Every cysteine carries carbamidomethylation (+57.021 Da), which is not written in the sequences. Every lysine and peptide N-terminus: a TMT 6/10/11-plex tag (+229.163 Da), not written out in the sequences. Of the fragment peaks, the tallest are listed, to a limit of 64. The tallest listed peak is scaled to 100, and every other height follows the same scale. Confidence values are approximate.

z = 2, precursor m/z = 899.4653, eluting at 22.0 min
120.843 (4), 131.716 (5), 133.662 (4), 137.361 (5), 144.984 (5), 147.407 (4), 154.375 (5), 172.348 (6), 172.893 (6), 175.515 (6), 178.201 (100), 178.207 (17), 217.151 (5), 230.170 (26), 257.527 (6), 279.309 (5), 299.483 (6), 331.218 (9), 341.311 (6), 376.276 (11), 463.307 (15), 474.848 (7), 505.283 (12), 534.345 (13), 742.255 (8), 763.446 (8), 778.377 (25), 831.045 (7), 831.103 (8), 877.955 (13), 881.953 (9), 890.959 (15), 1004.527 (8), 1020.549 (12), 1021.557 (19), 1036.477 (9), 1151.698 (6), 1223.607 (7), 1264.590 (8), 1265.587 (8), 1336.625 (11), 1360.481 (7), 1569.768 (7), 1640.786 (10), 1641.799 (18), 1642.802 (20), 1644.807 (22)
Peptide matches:
1) TSSASDQETQASK: 99%
Modifications: only the fixed ones
Molecular formula: C67[13C]8H126N18[15N]2O30
Mass error: +0.1 ppm
Intensity explained: 29%
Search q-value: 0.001
Source protein: Serine/threonine-protein kinase MRCK beta (Cdc42bpb, Q7TT50)
Protein positions: 968-980
Neutral mass: 1796.916 Da
Marked peaks: tag ion = 230.170 | b1 = 331.218 | y1 = 376.276 | y2 = 463.307 | b3 = 505.283 | y3 = 534.345 | y5 = 763.446 | b6 = 778.377 | precursor-NH3 2+ = 890.959 | y7 = 1020.549 | b10 = 1264.590 | b10 M+1 = 1265.587

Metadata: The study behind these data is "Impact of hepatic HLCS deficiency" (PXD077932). The specimen is from Mus musculus. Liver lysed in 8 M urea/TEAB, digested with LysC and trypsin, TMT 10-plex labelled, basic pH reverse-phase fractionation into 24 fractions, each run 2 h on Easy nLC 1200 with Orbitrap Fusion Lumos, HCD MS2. Recorded for this sample: run type: fraction series; material: liver; genotype: Hlcs floxed; time: 24 h fasted; tmt mix: eGFP-injected control and iCre-injected Hlcs liver knockout; fraction: 23. Protein digestion was performed with trypsin. Fragmentation: HCD; instrument: Orbitrap Fusion Lumos.